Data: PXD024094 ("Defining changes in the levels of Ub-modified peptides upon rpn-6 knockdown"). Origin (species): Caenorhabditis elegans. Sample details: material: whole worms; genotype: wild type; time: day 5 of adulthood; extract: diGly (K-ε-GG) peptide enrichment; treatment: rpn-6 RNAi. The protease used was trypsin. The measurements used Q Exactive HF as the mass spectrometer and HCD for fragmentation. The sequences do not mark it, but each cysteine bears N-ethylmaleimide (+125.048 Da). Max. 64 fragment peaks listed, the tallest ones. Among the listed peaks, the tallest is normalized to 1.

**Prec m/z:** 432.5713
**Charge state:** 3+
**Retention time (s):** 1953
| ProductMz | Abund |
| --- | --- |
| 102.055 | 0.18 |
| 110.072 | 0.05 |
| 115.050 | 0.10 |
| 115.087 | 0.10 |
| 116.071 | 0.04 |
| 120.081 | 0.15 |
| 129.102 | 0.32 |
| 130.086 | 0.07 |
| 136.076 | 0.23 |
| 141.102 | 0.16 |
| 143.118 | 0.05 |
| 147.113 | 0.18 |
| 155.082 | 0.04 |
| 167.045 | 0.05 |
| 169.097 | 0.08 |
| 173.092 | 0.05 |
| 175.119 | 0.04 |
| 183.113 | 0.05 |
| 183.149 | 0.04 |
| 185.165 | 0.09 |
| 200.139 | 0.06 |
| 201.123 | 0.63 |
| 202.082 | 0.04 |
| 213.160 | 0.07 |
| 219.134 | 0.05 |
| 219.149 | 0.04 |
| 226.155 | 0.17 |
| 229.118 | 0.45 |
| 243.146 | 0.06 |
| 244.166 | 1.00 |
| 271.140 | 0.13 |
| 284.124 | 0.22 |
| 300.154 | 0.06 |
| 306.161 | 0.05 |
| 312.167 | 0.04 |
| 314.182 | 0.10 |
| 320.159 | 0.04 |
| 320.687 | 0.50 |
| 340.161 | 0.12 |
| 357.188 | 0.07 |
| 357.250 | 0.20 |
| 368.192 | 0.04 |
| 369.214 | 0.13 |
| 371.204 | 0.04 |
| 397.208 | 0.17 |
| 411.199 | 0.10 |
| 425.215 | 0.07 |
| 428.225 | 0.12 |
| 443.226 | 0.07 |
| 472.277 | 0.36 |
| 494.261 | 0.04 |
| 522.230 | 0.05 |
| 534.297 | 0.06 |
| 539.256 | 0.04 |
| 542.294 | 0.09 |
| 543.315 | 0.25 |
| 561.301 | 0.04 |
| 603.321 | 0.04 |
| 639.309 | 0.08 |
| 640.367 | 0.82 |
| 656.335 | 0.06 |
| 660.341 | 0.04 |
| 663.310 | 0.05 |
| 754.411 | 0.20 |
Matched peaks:
- 147.11: y1
- 244.17: y2
- 357.25: y3
- 472.28: y4
- 543.32: y5
- 640.37: y6
- 320.69: y6(2+)
- 754.41: y7
- 534.30: y9(2+)
- 229.12: b2
- 300.15: b3
- 542.29: b4
- 656.34: b5
- 129.10: y1-H2O
- 130.09: y1-NH3
- 226.16: y2-H2O
- 639.31: b5-NH3
- 320.16: b5-NH3(2+)
- 368.19: b6-H2O(2+)
- 201.12: a2
- 141.10: int. PA-CO
- 169.10: int. PA
- 284.12: int. PAD
- 314.18: int. AK(+114.04)
- 357.19: int. K(+114.04)N
- 397.21: int. PADL
- 425.22: int. EAK(+114.04)-H2O
- 428.23: int. AK(+114.04)N
- 443.23: int. EAK(+114.04)
- 494.26: int. PADLP
- 102.06: immonium E
ID: VEAK(+114.04)NPADLPK
How sure: 99%
Modifications: a diglycine remnant of ubiquitin on K4
Matched intensity: 75%
Protein's organism: Caenorhabditis elegans
Order taken from the database: V1-E2